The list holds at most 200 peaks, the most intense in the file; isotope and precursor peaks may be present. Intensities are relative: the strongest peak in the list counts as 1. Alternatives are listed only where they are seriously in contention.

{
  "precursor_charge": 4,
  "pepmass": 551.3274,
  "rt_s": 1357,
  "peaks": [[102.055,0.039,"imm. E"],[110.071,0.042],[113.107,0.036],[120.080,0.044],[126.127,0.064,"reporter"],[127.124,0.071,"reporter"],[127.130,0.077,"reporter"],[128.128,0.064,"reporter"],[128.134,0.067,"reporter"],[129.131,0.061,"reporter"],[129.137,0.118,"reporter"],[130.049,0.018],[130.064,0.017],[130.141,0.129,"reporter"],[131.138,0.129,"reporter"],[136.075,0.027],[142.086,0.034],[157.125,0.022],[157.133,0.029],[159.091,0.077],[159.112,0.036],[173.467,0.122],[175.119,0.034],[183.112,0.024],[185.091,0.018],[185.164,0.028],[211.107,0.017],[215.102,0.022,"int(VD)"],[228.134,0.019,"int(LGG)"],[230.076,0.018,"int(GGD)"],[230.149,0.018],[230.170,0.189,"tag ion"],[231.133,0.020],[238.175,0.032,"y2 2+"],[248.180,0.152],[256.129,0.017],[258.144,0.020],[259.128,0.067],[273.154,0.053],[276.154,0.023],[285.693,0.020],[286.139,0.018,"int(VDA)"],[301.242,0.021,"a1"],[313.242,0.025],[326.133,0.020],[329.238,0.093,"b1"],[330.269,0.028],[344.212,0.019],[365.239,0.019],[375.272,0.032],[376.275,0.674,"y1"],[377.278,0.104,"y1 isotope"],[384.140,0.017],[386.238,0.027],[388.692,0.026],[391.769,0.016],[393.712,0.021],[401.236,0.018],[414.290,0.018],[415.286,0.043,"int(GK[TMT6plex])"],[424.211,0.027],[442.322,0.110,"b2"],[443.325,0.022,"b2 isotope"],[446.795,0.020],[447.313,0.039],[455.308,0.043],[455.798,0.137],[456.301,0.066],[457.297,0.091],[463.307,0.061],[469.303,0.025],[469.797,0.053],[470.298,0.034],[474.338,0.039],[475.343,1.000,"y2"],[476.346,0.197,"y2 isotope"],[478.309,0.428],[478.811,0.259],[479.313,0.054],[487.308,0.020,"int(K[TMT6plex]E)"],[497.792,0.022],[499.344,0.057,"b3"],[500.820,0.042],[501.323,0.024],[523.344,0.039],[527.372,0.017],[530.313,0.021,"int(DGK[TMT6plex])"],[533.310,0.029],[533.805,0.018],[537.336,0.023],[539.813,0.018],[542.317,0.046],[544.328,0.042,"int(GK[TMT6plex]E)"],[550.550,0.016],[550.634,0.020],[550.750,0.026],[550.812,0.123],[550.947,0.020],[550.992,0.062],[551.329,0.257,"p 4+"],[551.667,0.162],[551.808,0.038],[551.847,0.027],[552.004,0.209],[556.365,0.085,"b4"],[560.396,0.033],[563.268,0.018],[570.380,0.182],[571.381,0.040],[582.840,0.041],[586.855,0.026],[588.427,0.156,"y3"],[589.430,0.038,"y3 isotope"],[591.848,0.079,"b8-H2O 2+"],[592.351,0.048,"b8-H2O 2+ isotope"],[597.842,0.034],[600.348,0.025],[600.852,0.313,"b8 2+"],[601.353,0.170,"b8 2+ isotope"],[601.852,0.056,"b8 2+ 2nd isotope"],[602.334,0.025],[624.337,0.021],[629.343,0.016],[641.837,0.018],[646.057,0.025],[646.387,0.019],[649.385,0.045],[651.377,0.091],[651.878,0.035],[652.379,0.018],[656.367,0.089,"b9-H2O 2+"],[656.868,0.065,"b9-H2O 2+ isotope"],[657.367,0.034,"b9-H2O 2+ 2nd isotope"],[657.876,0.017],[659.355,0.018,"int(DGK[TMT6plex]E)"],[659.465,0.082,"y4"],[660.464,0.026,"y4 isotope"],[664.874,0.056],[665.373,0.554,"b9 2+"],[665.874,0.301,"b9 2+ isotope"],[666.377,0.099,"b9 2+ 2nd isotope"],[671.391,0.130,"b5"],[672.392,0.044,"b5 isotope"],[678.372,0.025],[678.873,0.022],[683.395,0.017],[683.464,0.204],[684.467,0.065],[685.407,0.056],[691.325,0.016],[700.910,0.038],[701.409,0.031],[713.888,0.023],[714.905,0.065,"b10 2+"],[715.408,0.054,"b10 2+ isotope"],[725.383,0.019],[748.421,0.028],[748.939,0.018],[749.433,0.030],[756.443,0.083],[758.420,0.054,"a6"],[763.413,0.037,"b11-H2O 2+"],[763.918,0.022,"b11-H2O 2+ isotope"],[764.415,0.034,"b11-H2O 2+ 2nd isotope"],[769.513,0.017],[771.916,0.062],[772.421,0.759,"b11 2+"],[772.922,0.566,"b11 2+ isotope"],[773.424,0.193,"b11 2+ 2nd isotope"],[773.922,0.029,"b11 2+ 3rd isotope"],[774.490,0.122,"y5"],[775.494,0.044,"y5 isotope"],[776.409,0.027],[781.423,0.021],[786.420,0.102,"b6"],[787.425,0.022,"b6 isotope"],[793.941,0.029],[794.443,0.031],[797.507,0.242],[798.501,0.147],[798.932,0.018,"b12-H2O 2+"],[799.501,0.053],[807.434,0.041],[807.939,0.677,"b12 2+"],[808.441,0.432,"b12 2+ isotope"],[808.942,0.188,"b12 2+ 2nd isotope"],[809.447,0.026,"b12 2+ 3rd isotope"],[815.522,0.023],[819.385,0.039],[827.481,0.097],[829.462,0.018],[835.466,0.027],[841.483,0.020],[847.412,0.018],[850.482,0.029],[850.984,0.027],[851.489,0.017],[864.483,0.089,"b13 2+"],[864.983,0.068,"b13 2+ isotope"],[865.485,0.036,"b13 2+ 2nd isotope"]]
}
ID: [TMT6plex]-VLGGDDGK[TMT6plex]EVDAIVK[TMT6plex]
Probability correct: 99%
Runners-up: none in contention
Calculated mass: 2201.2876 Da
Precursor mass error: -3.2 ppm
Protein match: Putative transporter protein (CTHT_0004540, G0RXW6)
Location: 268-282
Precursor neutral mass: 2201.280 Da

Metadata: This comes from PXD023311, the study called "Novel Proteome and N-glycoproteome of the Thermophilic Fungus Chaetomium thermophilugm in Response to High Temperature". In terms of species, the sample is from Thermochaetoides thermophila. For digestion, trypsin was used. Instrument: Q Exactive Plus (fragmentation by HCD).